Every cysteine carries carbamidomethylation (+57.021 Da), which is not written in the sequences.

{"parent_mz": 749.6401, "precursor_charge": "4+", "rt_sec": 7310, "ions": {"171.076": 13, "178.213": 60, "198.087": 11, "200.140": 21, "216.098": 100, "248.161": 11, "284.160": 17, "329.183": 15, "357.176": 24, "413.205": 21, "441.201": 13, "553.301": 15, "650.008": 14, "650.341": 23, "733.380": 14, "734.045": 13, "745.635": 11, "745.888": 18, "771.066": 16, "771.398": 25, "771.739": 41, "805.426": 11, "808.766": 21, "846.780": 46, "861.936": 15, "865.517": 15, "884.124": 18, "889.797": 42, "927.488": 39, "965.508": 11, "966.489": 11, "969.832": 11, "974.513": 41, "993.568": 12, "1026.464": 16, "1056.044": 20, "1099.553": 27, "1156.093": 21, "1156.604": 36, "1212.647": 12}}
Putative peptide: no peptide assigned

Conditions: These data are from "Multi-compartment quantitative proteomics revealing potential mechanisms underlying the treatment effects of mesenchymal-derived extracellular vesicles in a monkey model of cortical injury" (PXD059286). The analysed material came from Macaca mulatta. Conditions of this sample: material: depleted plasma; health: cortical injury of primary motor cortex; time: 14 days after injury (before second infusion). The sample was digested using trypsin. Acquisition details: instrument Orbitrap Fusion Lumos, fragmentation HCD.